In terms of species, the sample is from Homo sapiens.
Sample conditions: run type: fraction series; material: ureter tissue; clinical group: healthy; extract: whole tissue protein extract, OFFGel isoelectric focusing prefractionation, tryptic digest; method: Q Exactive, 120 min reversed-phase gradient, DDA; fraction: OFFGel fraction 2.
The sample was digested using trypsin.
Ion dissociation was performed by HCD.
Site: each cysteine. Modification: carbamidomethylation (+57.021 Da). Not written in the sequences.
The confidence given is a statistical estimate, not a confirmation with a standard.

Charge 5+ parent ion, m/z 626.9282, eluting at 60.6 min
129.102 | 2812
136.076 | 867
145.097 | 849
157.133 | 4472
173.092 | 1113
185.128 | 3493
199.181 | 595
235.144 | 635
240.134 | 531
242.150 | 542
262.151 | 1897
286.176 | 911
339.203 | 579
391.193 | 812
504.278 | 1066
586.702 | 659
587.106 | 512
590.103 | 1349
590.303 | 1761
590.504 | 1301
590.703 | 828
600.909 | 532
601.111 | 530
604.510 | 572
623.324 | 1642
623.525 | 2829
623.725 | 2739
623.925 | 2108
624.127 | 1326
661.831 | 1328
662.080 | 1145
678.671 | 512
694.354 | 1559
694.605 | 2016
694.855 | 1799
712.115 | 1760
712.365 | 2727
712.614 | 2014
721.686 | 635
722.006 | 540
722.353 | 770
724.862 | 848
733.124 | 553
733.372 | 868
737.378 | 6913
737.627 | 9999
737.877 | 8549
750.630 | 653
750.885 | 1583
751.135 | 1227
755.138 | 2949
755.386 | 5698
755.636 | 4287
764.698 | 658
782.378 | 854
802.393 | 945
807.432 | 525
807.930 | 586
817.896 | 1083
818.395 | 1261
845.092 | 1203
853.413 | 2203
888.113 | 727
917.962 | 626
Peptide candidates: {"LATALQKLEEAEKAADESERGMKVIEN(deam)R": "90%"}
Modifications: deamidation on N27
Calculated monoisotopic mass: 3129.5976 Da
Share of listed intensity explained: 32%
Observed mass: 3129.605 Da
Assigned peaks:
  157.13 a2
  185.13 b2
  286.18 b3
  339.20 b4-H2O
  590.10 y26^5
  590.30 y26^5 M+1
  590.50 y26^5 M+2
  590.70 y26^5 M+3
  623.32 precursor-H2O^5
  623.53 precursor-NH3^5
  623.73 precursor-NH3^5 M+1
  623.93 precursor-NH3^5 M+2
  624.13 precursor-NH3^5 M+3
  678.67 y18+++
  721.69 y19+++
  724.86 y12++
  764.70 y20+++
  782.38 y13++
  802.39 y21+++
  817.90 y14++
  818.40 y14++ M+1
  845.09 y22+++
  853.41 y15++